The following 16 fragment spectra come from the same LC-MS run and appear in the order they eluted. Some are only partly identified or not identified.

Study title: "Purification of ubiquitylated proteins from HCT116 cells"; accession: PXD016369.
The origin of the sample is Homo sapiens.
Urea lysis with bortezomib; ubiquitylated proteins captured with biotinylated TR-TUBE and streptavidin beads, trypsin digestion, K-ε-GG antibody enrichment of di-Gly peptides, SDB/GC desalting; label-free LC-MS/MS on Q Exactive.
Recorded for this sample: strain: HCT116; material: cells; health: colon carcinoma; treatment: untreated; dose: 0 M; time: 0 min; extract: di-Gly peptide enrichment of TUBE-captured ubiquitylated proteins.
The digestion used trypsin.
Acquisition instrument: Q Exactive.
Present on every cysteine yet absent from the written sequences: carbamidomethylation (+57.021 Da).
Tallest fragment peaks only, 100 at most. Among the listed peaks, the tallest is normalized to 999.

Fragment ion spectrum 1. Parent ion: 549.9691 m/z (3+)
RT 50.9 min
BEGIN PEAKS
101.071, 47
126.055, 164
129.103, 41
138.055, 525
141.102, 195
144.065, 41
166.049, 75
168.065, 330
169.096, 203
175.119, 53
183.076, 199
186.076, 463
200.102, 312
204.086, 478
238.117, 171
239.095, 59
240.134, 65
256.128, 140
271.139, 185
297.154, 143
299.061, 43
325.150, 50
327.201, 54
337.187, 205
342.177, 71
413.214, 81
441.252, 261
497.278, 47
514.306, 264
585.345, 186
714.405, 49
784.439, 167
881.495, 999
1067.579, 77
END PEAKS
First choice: AQAAAPASVPAQAPK[GG]R (confidence 99%)
Assigned peaks: 175.119 y1, 514.306 y3, 585.345 y4, 784.439 y6, 881.495 y7, 441.252 y7++, 200.102 b2, 271.139 b3, 342.177 b4, 413.214 b5, 497.278 y3-NH3, 183.076 b2-NH3, 325.150 b4-NH3, 141.102 int(AP-CO), 169.096 int(AP), 238.117 int(PAS-H2O), 240.134 int(AAP), 256.128 int(PAS), 297.154 int(PAQ), 101.071 imm. Q

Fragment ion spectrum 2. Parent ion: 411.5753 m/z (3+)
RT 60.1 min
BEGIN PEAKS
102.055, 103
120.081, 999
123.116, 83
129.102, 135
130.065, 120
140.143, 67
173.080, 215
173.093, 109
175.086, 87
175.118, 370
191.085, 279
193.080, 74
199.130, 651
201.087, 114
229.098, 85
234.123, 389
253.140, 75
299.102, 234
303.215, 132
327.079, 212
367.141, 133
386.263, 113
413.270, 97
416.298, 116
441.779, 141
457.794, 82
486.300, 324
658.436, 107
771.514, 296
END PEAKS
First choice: NFAELK[GG]IKR (confidence 99%)
Assigned peaks: 175.118 y1, 303.215 y2, 416.298 y3, 658.436 y4, 771.514 y5, 386.263 y5++, 486.300 y7++, 441.779 y6-H2O++, 234.123 a2, 173.093 int(AE-CO), 201.087 int(AE), 102.055 imm. E, 120.081 imm. F

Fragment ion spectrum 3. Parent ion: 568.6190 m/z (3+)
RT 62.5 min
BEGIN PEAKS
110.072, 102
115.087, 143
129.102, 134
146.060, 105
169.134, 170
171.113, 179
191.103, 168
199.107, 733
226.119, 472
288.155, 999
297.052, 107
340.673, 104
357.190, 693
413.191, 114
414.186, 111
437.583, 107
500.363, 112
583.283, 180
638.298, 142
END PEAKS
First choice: GGK[GG]PEPPAM[Oxidation]PQPVPTA (confidence 90%)
Assigned peaks: 191.103 y2, 288.155 y3, 357.190 b3, 583.283 b5, 340.673 b6++, 171.113 int(PT-CO), 199.107 int(PT), 226.119 int(PQ), 638.298 int(PPAM[Oxidation]PQ)

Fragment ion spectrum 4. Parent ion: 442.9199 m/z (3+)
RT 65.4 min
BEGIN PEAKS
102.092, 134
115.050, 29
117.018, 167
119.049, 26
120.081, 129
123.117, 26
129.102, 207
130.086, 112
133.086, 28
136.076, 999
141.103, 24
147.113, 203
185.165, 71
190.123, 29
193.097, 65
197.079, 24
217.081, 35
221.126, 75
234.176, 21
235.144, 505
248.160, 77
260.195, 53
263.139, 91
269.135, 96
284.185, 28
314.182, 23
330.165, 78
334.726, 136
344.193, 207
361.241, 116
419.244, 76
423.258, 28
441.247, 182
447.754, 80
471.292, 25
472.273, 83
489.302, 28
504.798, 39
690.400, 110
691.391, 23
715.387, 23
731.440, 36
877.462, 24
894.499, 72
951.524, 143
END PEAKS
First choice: YVLGYK[GG]QTLK (confidence 99%)
Assigned peaks: 147.113 y1, 260.195 y2, 361.241 y3, 489.302 y4, 731.440 y5, 894.499 y6, 447.754 y6++, 951.524 y7, 263.139 b2, 129.102 y1-H2O, 130.086 y1-NH3, 471.292 y4-H2O, 472.273 y4-NH3, 235.144 a2, 136.076 imm. Y

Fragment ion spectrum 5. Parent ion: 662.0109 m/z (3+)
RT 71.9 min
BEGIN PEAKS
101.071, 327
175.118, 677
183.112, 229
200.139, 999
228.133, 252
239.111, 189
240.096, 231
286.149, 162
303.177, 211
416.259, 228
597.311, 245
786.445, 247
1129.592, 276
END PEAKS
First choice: NLQQELETQNQK[GG]LQR (confidence 90%)
Assigned peaks: 175.118 y1, 303.177 y2, 416.259 y3, 786.445 y5, 1129.592 y8, 228.133 b2, 286.149 y2-NH3, 200.139 a2, 101.071 imm. Q

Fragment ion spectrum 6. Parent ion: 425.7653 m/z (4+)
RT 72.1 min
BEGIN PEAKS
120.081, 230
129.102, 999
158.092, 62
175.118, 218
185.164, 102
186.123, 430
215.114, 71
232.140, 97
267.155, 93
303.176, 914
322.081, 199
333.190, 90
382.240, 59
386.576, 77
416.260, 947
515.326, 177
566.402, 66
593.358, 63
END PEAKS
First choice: GKFMKPGKVVLVLAGR (confidence 90%)
Assigned peaks: 175.118 y1, 232.140 y2, 303.176 y3, 416.260 y4, 515.326 y5, 186.123 b2, 333.190 b3, 593.358 b11++, 158.092 y1-NH3, 215.114 y2-NH3, 120.081 imm. F

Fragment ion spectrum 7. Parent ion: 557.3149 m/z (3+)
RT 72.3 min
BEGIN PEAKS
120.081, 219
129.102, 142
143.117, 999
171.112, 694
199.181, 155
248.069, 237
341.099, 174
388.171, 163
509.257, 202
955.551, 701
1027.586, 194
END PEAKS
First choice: AVLSCIAPSAK[GG]TLPK (confidence 60%)
Assigned peaks: 955.551 y8, 171.112 b2, 129.102 y1-H2O, 143.117 a2, 248.069 int(SC)

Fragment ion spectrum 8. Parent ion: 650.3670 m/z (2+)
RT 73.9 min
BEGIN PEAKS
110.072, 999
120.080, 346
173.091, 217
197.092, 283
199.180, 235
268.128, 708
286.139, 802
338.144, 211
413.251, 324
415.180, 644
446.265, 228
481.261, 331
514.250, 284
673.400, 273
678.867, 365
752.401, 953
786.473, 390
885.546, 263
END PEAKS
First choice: [Acetyl]-ATAEVLNIGK[GG]K (confidence 95%); [Acetyl]-ATAEVLNIGKK[GG] (confidence 5%)
Same sequence; the site is what is uncertain.
Assigned peaks (best match): 446.265 y3, 673.400 y5, 786.473 y6, 885.546 y7, 286.139 b3, 415.180 b4, 514.250 b5, 197.092 b2-H2O, 268.128 b3-H2O, 173.091 int(TA), 413.251 int(IGK[GG])

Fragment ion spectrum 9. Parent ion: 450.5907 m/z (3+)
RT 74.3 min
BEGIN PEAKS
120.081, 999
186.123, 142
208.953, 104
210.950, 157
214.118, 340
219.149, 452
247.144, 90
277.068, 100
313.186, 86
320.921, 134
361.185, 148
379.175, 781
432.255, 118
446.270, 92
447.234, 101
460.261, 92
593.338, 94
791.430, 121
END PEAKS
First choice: FVNVVPTFGK[GG]K (confidence 95%)
Assigned peaks: 446.270 y3, 593.338 y4, 791.430 y6, 247.144 b2, 361.185 b3, 460.261 b4, 219.149 a2, 432.255 a4, 186.123 int(VN-CO), 214.118 int(VN), 313.186 int(VNV), 447.234 int(FGK[GG]), 120.081 imm. F

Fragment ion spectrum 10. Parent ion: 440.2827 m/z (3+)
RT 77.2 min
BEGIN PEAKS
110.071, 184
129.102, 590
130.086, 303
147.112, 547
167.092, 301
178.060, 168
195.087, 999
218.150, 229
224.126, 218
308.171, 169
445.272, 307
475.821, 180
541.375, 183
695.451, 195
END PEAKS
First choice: GHLLGRLAAIVAK (confidence 90%)
Assigned peaks: 147.112 y1, 218.150 y2, 195.087 b2, 308.171 b3, 445.272 b9++, 129.102 y1-H2O, 130.086 y1-NH3, 167.092 a2, 110.071 imm. H

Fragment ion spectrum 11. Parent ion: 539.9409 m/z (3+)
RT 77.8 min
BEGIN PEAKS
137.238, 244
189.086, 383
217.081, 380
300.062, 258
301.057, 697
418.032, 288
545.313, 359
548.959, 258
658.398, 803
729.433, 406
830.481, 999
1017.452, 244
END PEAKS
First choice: TDLDDDITALK[GG]QR (confidence 90%)
Assigned peaks: 545.313 y3, 658.398 y4, 729.433 y5, 830.481 y6, 217.081 b2, 189.086 a2

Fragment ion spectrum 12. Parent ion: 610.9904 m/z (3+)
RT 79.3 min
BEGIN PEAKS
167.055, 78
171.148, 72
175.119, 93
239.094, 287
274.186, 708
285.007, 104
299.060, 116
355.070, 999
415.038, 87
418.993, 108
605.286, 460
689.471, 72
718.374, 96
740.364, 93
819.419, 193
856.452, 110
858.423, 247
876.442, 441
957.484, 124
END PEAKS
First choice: ENK[GG]TAVVVGTITDDVR (confidence 90%)
Assigned peaks: 175.119 y1, 274.186 y2, 605.286 y5, 718.374 y6, 819.419 y7, 876.442 y8, 856.452 b7, 858.423 y8-H2O

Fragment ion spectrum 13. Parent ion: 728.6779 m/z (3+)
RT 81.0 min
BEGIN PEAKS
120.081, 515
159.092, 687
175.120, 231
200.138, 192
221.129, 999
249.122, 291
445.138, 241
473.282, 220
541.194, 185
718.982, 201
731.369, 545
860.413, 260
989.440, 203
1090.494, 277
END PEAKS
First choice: TFNIK[GG]NDFTEEEEAQVR (confidence 90%)
Assigned peaks: 175.120 y1, 473.282 y4, 731.369 y6, 860.413 y7, 989.440 y8, 1090.494 y9, 249.122 b2, 221.129 a2, 120.081 imm. F

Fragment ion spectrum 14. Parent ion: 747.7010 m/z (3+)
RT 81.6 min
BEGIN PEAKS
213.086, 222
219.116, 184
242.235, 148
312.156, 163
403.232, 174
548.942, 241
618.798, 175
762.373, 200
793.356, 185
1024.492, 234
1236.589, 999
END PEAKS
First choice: M[Oxidation]VQTPYGIVPDVYEK[GG]ESR (confidence 60%)
Assigned peaks: 762.373 y5, 1236.589 y9, 618.798 y9++, 793.356 b7, 219.116 a2, 213.086 int(PD), 312.156 int(VPD)

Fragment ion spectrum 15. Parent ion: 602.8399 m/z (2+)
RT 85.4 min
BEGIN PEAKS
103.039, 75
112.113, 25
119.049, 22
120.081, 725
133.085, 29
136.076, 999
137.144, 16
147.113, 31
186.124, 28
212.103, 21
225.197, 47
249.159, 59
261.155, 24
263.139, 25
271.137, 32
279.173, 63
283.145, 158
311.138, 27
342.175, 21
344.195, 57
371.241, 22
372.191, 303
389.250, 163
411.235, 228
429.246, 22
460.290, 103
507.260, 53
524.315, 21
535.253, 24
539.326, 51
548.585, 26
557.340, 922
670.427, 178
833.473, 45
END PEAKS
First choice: [Gln->pyro-Glu]-QLFYLPAK[GG]K (confidence 90%); [Gln->pyro-Glu]-QLFYLPAKK[GG] (confidence 10%)
Same sequence; the site is what is uncertain.
Assigned peaks (best match): 147.113 y1, 389.250 y2, 460.290 y3, 557.340 y4, 279.173 y4++, 670.427 y5, 372.191 b3, 535.253 b4, 371.241 y2-H2O, 539.326 y4-H2O, 344.195 a3, 507.260 a4, 283.145 int(FY-CO), 311.138 int(FY), 411.235 int(PAK[GG]), 524.315 int(LPAK[GG]), 120.081 imm. F, 136.076 imm. Y

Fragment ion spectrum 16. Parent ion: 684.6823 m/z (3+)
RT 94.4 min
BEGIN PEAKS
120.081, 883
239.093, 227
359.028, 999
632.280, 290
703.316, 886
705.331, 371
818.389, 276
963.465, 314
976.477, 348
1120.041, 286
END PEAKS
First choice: TGFRDQLASIFLACTSHK (confidence 90%)
Assigned peaks: 632.280 y5, 703.316 y6, 963.465 y8, 705.331 b6, 976.477 b9, 120.081 imm. F